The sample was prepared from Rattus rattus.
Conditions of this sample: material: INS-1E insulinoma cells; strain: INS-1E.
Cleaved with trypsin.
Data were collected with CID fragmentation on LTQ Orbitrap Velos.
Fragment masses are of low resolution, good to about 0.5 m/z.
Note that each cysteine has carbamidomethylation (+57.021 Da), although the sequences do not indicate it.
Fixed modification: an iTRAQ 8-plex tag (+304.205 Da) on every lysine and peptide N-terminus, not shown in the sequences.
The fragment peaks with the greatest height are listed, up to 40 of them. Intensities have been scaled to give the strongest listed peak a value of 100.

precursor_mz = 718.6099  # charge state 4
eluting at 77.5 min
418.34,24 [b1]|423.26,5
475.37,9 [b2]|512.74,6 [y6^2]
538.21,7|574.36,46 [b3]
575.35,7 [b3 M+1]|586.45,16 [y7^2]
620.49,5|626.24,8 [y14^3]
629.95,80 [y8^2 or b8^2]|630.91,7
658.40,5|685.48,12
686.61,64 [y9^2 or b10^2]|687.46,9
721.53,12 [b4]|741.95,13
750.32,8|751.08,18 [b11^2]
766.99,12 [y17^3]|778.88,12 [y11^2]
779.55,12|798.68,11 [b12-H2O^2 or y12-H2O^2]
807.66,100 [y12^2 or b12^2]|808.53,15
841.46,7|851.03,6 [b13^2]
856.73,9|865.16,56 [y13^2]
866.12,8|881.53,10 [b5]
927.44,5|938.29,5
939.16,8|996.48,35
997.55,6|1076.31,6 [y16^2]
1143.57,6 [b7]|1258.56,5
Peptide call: IGVFCDFDGGQLSFYDAHSK (99%)
Elemental formula: C116[13C]14H191N31[15N]2O38S
Precursor mass error: -1.9 ppm
Intensity explained: 73%
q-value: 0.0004